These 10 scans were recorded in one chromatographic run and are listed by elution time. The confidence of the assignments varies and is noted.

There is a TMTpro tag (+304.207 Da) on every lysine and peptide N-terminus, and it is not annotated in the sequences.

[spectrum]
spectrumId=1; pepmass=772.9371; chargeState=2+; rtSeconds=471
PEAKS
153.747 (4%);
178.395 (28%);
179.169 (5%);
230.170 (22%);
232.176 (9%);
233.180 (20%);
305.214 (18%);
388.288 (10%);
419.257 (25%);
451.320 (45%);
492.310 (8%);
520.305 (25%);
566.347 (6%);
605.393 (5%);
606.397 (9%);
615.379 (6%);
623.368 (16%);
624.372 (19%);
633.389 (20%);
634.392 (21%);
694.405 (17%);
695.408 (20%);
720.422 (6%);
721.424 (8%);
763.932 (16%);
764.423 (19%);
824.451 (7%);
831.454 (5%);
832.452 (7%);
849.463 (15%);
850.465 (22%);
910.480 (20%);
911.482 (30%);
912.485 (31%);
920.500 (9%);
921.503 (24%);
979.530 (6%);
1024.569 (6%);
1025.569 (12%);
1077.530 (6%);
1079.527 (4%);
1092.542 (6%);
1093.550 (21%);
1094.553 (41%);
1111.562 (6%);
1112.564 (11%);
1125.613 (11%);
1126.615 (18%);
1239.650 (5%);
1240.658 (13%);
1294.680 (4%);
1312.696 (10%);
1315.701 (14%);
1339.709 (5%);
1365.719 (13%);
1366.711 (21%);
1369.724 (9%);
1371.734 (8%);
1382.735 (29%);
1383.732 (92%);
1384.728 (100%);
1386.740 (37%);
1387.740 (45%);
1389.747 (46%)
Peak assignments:
y1 451.320
b8 13C2 1094.553
y6 13C2 912.485
y6 13C 911.482
b1 419.257
b2 520.305
b6 13C 921.503
b5 13C 850.465
b8 13C 1093.550
b3 13C 634.392
y6 910.480
b3 633.389
y4 13C 695.408
y3 13C 624.372
intact tag 305.214
y4 694.405
y3 623.368
b5 849.463
b6 920.500
a3 13C 606.397
a2 492.310
b4 13C 721.424
b5-H2O 13C 832.452
b8 1092.542
y2 566.347
b4 720.422
b3-H2O 615.379
a3 605.393
b5-H2O 831.454
Possible sequences:
  NTISEAGDK via the M+2 peak 99%
PTMs: only the fixed ones | Formula: C53[13C]14H113N13[15N]4O23 | Matched intensity: 43%

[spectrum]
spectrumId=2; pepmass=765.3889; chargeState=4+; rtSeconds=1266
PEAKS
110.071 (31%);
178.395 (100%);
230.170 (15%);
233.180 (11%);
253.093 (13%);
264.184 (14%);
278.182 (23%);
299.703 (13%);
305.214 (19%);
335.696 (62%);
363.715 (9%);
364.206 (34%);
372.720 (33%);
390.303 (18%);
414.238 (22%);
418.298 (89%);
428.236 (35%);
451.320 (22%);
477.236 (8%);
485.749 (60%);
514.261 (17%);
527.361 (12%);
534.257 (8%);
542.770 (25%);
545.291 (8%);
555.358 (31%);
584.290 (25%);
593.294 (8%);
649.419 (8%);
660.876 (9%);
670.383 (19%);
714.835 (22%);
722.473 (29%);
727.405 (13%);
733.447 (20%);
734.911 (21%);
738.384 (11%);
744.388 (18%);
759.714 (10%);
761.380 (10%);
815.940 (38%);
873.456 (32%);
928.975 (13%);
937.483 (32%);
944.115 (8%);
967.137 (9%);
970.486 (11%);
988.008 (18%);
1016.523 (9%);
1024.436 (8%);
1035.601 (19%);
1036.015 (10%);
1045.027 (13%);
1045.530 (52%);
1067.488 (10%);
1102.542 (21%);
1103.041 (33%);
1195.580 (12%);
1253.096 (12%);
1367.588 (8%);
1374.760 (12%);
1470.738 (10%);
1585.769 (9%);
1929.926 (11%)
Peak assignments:
b1 418.298
b3^2 335.696
b6^2 485.749
y11^2 815.940
b5^2 428.236
b4^2 364.206
y17^2 13C 1103.041
y12^2 873.456
y13^2 937.483
imm. H 110.071
b2 555.358
y4 722.473
b9-H2O^2 584.290
b8^2 542.770
b2^2 278.182
y1 451.320
b11^2 714.835
y17^2 1102.542
y7 1035.601
b3 670.383
intact tag 305.214
a1 390.303
y14^2 988.008
b7^2 514.261
y16^2 1045.027
y13-NH3^2 928.975
b4 727.405
internal-HD 253.093
a2 527.361
b6 970.486
y16-H2O^2 1036.015
y9^2 660.876
y15^2 1016.523
b6-NH3^2 477.236
b9^2 593.294
b8-NH3^2 534.257
Possible sequences:
  IHDGQDGGTQDYFERPTDGTLK 99%
PTMs: only the fixed ones | Formula: C120[13C]14H206N32[15N]4O45 | Error: -0.8 ppm | Matched intensity: 64% | Species: Saccharomyces cerevisiae

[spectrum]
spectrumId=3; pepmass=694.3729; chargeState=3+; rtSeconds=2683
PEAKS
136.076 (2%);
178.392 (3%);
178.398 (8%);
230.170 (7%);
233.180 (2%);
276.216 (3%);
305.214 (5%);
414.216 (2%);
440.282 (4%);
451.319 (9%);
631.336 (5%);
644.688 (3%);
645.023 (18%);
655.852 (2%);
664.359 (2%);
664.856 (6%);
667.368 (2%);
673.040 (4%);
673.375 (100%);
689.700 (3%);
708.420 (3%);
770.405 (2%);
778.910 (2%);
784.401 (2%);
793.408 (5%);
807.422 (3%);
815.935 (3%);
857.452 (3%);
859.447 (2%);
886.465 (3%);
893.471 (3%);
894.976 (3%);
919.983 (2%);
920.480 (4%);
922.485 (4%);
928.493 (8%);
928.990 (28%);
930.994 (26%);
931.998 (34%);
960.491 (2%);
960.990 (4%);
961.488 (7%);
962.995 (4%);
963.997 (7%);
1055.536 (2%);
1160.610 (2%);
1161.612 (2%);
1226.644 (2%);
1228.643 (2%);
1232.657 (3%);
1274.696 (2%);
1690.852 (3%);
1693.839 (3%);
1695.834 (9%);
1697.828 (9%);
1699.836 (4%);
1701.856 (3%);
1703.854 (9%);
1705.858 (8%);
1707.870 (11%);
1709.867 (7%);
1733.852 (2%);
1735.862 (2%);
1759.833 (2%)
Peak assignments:
y1 451.319
b3-CH4SO 631.336
intact tag 305.214
prec-CH4SO^3 673.040
y3 708.420
y7 13C 1161.612
y7 1160.610
y4 859.447
Possible sequences:
  M[+15.9949]QDLLTSLEQEK with a sodium ion in place of a proton (+21.982 Da) (unlocalised) 35%

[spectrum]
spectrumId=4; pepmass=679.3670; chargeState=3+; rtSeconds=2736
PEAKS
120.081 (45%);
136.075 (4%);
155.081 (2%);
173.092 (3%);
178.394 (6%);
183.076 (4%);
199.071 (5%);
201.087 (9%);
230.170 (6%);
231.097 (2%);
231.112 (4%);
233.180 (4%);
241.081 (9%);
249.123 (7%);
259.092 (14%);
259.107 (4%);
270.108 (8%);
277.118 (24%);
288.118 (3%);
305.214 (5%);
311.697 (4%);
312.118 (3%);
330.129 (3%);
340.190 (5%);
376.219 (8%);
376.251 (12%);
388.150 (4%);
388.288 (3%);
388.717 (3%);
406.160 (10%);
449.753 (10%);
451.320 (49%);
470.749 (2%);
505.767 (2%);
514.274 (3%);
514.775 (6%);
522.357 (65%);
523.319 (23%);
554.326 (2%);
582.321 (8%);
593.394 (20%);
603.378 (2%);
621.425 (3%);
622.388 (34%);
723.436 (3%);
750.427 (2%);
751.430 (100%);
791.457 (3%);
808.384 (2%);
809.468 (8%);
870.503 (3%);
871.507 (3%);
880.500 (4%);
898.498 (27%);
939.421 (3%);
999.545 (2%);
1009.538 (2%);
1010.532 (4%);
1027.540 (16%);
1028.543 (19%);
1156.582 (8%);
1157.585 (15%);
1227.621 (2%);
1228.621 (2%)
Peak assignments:
b4 751.430
y2 522.357
y1 451.320
imm. F 120.081
b3 622.388
b5 898.498
internal-EF 277.118
b2 523.319
y3 593.394
b6 13C 1028.543
b6 1027.540
internal-EE 259.092
b1 376.251
internal-EFE 406.160
internal-EA 201.087
internal-EE-H2O 241.081
b7 1156.582
internal-AES-H2O 270.108
y5 809.468
internal-EF-CO 249.123
intact tag 305.214
internal-EF-H2O 259.107
y6 880.500
internal-EA-H2O 183.076
internal-EFE-H2O 388.150
a5 13C 871.507
internal-EA-CO 173.092
a4 723.436
a5 870.503
y5-H2O 791.457
internal-EEA 330.129
internal-EEA-H2O 312.118
internal-AES 288.118
b8 13C 1228.621
a6 999.545
b8 1227.621
y7 1009.538
internal-EE-CO 231.097
Possible sequences:
  AFVEFEEAESAAK 99%
PTMs: only the fixed ones | Formula: C80[13C]14H144N16[15N]4O29 | Error: +1.6 ppm | Matched intensity: 83% | Species: Saccharomyces cerevisiae

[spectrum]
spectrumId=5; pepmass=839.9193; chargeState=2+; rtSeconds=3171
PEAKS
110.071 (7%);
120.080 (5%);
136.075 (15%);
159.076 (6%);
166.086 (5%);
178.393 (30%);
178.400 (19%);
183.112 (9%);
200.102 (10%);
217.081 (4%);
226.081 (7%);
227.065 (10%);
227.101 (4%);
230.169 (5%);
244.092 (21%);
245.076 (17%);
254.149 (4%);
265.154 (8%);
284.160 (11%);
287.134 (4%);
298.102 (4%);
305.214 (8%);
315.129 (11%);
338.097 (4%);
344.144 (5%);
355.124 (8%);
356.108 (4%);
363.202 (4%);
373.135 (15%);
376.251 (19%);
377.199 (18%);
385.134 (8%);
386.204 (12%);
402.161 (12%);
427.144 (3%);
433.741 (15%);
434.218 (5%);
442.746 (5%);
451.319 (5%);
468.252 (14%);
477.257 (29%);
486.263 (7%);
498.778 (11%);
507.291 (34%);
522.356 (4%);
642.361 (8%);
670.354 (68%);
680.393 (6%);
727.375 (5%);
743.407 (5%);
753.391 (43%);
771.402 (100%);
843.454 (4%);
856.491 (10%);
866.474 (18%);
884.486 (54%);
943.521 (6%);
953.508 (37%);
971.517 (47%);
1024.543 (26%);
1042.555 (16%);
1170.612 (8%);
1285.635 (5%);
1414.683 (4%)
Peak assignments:
b4 771.402
b3 670.354
b5 884.486
b6 971.517
b4-H2O 753.391
b6-H2O 953.508
b2 507.291
b7-H2O 1024.543
internal-QD 244.092
b1 376.251
b5-H2O 866.474
internal-DE 245.076
b7 1042.555
internal-QDE 373.135
imm. Y 136.075
internal-SAQD 402.161
internal-AQD 315.129
internal-AQ 200.102
a5 856.491
internal-DE-H2O 227.065
intact tag 305.214
b8 1170.612
a3 642.361
y2 265.154
internal-QDE-H2O 355.124
a6 943.521
internal-SA 159.076
b9 1285.635
y1 166.086
a4 743.407
imm. F 120.080
internal-DEV 344.144
internal-DE-CO 217.081
b10 1414.683
internal-SAQ 287.134
Possible sequences:
  AMYTLSAQDEVF 99%
PTMs: only the fixed ones | Formula: C69[13C]7H116N14[15N]2O24S | Error: -0.2 ppm | Matched intensity: 72% | Species: Saccharomyces cerevisiae

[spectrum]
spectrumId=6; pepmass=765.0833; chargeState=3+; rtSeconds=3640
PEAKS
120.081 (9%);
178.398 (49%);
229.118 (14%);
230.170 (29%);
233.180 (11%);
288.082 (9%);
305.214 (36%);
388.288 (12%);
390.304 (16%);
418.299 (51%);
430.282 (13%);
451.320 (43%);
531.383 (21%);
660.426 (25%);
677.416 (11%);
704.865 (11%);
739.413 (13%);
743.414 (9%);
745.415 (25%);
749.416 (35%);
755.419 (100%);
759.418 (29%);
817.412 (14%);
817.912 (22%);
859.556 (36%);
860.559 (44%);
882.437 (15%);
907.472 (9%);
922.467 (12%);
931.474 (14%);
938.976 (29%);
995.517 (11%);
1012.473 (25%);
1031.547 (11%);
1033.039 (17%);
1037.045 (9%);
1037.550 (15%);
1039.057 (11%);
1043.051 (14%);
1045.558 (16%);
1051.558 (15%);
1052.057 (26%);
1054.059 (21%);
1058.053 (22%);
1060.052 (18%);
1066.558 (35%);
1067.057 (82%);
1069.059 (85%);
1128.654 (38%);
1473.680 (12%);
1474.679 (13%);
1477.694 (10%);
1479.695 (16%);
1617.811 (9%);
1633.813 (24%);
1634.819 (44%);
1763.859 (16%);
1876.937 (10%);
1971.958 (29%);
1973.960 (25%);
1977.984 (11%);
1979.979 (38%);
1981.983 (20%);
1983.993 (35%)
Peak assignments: -
Possible sequences: unassigned

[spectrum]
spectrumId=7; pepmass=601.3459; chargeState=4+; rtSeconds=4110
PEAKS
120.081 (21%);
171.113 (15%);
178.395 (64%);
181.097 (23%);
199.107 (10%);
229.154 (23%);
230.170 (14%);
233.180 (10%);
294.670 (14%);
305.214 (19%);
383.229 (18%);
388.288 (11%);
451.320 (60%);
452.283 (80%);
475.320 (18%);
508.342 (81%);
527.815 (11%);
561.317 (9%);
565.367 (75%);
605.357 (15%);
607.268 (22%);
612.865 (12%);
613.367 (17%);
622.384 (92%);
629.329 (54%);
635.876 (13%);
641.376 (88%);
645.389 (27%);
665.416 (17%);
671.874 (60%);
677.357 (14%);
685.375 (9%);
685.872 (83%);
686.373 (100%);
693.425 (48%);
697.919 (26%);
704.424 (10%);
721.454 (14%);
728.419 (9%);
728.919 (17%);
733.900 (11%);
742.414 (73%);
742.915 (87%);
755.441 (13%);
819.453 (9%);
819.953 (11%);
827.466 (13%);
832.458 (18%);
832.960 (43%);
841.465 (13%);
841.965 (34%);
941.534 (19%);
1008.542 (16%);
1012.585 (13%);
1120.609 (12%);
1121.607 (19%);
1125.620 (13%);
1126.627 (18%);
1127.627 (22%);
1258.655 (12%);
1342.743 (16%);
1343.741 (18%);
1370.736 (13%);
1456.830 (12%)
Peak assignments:
b9^2 13C 686.373
b9^2 685.872
y2 508.342
y3 565.367
y1 451.320
y4 693.425
intact tag 305.214
a9 13C 1343.741
a9 1342.743
b9-NH3^2 677.357
b9 1370.736
b12^2 13C 819.953
b12^2 819.453
Possible sequences:
  RAHLM[+15.9949]NPMVPGLAQGGK via the M+1 peak 25%
  RAHLMNPM[+15.9949]VPGLAQGGK via the M+1 peak 10%
  FLQSHSNDKNGNK via the M+1 peak 5%

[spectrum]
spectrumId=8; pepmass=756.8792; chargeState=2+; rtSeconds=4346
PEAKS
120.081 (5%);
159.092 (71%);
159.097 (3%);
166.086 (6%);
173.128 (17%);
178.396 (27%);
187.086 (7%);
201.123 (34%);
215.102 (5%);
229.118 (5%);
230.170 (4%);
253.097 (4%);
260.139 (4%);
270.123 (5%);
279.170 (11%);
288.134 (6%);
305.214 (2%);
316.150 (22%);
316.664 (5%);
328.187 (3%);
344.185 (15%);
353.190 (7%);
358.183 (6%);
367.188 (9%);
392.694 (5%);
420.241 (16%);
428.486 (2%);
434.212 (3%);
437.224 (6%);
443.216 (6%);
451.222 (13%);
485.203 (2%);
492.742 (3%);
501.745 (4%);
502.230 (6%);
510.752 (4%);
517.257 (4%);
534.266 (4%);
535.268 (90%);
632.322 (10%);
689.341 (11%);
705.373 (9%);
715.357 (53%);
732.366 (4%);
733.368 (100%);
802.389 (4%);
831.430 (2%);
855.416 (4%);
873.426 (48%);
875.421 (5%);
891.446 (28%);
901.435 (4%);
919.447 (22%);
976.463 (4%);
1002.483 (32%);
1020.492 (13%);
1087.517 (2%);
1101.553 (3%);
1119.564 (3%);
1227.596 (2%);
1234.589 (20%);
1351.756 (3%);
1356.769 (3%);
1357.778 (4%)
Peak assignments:
b4 733.368
b2 535.268
imm. W 159.092
b4-H2O 715.357
internal-TV 201.123
b6-H2O 1002.483
b5 919.447
internal-TVD 316.150
b8 1234.589
internal-TV-CO 173.128
b1 420.241
b6 1020.492
y2 279.170
b3 632.322
a4 705.373
y1 166.086
internal-TW 288.134
internal-WTVD 502.230
internal-TW-H2O 270.123
imm. F 120.081
internal-DL 229.118
internal-VD 215.102
b5-H2O 901.435
internal-TW-CO 260.139
b2-H2O 517.257
b7 1119.564
b7-H2O 1101.553
internal-VDL 328.187
intact tag 305.214
Possible sequences:
  DDPTWTVDLF 99%
PTMs: only the fixed ones | Formula: C64[13C]7H102N12[15N]2O22 | Error: -2.0 ppm | Matched intensity: 69% | Species: Saccharomyces cerevisiae

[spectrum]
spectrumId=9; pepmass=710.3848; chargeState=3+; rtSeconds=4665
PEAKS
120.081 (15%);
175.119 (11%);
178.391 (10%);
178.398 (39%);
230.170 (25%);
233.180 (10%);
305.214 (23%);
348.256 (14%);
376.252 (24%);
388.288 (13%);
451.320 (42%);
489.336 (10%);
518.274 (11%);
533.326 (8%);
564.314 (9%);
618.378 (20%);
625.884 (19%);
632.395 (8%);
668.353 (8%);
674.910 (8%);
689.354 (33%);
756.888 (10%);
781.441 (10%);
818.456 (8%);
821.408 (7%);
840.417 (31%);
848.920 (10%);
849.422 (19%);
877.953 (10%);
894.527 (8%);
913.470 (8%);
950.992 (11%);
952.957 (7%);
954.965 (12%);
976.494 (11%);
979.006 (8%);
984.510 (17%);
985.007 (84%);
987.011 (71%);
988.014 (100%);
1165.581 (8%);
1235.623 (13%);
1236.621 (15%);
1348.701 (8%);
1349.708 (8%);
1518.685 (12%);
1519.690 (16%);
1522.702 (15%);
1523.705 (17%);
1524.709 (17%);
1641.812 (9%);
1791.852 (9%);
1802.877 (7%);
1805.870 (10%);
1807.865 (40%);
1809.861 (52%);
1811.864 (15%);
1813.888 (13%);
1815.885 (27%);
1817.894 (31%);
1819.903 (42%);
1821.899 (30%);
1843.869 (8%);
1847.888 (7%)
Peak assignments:
y1 451.320
b1 376.252
intact tag 305.214
b3 618.378
imm. F 120.081
y8 13C 1236.621
a1 348.256
y8 1235.623
y6^2 518.274
b2 489.336
b4 781.441
b5 894.527
y9 13C 1349.708
y9 1348.701
Possible sequences:
  AIEYIAESFVNDK with a sodium ion in place of a proton (+21.982 Da); the site is not settled 40%

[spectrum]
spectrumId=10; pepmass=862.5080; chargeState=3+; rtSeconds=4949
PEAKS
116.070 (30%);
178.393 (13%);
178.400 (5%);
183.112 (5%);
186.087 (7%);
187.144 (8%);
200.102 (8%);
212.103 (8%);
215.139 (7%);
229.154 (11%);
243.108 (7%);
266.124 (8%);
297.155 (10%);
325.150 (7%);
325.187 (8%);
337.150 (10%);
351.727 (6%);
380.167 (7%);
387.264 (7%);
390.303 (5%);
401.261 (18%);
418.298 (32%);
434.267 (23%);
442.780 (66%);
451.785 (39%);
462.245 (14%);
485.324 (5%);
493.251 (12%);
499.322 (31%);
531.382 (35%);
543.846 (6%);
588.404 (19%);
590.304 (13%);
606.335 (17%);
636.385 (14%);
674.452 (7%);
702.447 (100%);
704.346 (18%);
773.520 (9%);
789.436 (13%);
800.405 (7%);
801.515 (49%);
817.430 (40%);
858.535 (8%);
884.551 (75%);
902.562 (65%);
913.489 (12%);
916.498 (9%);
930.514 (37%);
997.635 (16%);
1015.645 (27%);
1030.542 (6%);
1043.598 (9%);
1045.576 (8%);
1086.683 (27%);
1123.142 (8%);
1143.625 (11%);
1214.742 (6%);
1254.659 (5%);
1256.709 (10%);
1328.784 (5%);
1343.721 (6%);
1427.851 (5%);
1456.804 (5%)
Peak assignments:
b4 702.447
b6-H2O 884.551
b6 902.562
b5 801.515
b2 531.382
b1 418.298
y1 116.070
b8 1086.683
b7 1015.645
b3 588.404
internal-PNIHQN 704.346
b7-H2O 997.635
internal-PNIH 462.245
internal-PNIHQ 590.304
internal-NIHQ 493.251
y2 229.154
a5 773.520
internal-LPN 325.187
internal-AQ 200.102
internal-TI-CO 187.144
internal-PN 212.103
y9 1045.576
internal-HQ 266.124
internal-QG 186.087
internal-QN 243.108
a4 674.452
internal-HQN 380.167
internal-TI 215.139
b9 1214.742
a1 390.303
b12 1427.851
b11 1328.784
Possible sequences:
  LLGNVTIAQGGVLPNIHQNLLP 99%
PTMs: only the fixed ones | Formula: C111[13C]7H198N30[15N]2O32 | Error: -0.1 ppm | Matched intensity: 59%

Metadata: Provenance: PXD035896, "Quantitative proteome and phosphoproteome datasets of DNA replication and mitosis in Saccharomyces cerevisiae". Taxon: Saccharomyces cerevisiae. The enzyme used for digestion was trypsin. The experiment used HCD for fragmentation.